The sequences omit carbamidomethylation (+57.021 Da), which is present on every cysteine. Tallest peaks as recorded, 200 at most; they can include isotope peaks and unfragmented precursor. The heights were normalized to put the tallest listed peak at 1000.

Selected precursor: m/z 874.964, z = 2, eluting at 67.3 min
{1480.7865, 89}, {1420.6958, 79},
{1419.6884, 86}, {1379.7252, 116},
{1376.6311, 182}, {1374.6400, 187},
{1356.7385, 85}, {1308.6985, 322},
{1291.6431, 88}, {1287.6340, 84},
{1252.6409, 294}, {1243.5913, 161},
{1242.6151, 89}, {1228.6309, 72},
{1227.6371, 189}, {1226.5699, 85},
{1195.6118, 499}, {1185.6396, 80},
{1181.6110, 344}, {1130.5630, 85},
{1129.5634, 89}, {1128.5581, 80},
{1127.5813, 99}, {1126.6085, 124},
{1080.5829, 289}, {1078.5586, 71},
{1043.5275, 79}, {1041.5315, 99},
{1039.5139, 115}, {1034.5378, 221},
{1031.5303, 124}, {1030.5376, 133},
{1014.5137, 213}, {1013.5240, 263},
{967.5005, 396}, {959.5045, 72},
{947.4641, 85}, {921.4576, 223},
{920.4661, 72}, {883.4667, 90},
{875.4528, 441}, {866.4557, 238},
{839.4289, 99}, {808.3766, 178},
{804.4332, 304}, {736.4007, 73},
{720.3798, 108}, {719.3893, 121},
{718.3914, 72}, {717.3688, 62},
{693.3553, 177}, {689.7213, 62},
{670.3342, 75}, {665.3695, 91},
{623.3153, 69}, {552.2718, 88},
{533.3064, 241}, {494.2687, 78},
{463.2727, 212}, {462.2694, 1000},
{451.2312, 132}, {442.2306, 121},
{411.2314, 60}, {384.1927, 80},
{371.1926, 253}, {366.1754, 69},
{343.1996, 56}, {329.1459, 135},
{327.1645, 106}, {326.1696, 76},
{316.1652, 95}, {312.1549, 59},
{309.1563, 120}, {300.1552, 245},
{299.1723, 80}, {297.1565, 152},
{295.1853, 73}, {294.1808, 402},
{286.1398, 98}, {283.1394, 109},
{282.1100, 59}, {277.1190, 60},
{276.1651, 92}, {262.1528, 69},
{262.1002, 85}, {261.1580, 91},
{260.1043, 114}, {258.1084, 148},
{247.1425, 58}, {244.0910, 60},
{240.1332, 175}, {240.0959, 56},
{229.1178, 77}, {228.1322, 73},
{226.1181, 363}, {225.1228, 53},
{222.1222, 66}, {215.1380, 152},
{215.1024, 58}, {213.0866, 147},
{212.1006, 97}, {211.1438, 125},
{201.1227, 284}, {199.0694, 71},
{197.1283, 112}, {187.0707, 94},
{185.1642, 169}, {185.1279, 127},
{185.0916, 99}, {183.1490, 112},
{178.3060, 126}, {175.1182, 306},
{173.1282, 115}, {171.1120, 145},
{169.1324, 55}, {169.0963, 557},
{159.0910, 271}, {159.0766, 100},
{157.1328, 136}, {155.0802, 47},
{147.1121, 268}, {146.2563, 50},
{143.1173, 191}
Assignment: APAGPQTIFFWAPAFK, near certain, 99%
Modified residues: none
Chemical formula: C88H121N19O19
Theoretical neutral mass: 1747.9086 Da
Matched intensity: 33%
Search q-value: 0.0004
Stretches of unproven order: P5-Q6, P13-A14
Fragment ions: y1 at 147.1121, immonium W at 159.0910, b2 at 169.0963, b3-H2O at 222.1222, int PAG at 226.1181, b3 at 240.1332, int GPQ at 283.1394, y2 at 294.1808, y2 isotope at 295.1853, b4 at 297.1565, int PQT-H2O at 309.1563, int PAF at 316.1652, int PQT at 327.1645, int QTI at 343.1996, int PAGPQ at 451.2312, y4 at 462.2694, y4 isotope at 463.2727, y5 at 533.3064, b7 at 623.3153, b8-H2O at 718.3914, y6 at 719.3893, b8 at 736.4007, y15^2+ at 839.4289, y7 at 866.4557, b9 at 883.4667, y8 at 1013.5240, b10 at 1030.5376, y9 at 1126.6085, y10 at 1227.6371, y10 isotope at 1228.6309, b12 at 1287.6340

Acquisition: enzyme=trypsin. Source instrument: Orbitrap Fusion Lumos.